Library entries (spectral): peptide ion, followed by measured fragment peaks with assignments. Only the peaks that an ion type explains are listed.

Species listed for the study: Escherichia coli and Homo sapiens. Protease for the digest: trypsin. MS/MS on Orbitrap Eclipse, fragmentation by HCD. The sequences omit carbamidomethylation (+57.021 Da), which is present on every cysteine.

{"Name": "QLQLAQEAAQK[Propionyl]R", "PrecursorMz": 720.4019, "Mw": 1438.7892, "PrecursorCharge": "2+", "masses": [101.07, 175.12, 200.10, 214.15, 224.14, 225.12, 242.15, 313.19, 352.20, 353.18, 359.24, 370.21, 465.28, 466.27, 487.30, 537.30, 558.34, 590.83, 629.37, 711.40, 758.42, 869.45, 886.47, 957.51, 1070.59, 1181.63, 1198.65], "heights": [14, 19, 18, 32, 20, 14, 30, 10, 20, 70, 12, 33, 9, 21, 12, 8, 26, 9, 40, 53, 47, 13, 68, 100, 57, 10, 41], "label": ["a1+", "y1+", "AQ internal", "a2+", "b2-H2O+", "b2-NH3+", "b2+", "QK[Propionyl] internal", "b3-H2O+", "b3-NH3+", "y2+", "b3+", "b4-H2O+", "b4-NH3+", "y3+", "b5-NH3+", "y4+", "y10-H2O++", "y5+", "p-H2O++", "y6+", "y7-NH3+", "y7+", "y8+", "y9+", "y10-NH3+", "y10+"]}
ID confidence: 90%